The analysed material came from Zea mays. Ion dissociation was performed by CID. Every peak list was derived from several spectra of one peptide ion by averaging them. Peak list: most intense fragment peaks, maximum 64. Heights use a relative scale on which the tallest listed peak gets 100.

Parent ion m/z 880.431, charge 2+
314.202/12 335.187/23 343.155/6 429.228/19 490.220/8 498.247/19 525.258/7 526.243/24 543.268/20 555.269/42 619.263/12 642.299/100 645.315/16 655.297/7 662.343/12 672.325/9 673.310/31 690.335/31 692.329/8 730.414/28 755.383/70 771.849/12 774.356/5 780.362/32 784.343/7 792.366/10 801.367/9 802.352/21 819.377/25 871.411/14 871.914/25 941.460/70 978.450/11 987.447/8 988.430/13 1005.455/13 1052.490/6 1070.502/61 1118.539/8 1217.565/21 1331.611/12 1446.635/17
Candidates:
#1 SLLDNFEWLSGYTSK (0.99)
Modified residues: none
Chemical formula: C81H118N18O26
Intensity explained: 88%
Cleavages seen: 11 of 14
Peak identities:
ion	m/z
y3	335.19
y4	498.25
y5	555.27
y6	642.30
y7	755.38
y8	941.46
y9	1070.50
y10	1217.57
y11	1331.61
y12	1446.64
y13++	780.36
b3	314.20
b4	429.23
b5	543.27
b6	690.34
b7	819.38
b8	1005.46
b9	1118.54
y9-H2O	1052.49
y13-NH3++	771.85
b5-H2O	525.26
b5-NH3	526.24
b6-H2O	672.33
b6-NH3	673.31
b7-H2O	801.37
b7-NH3	802.35
b8-H2O	987.45
b8-NH3	988.43
a6	662.34
precursor-H2O++	871.41
precursor-NH3++	871.91
LDN internal	343.16
LDNF internal	490.22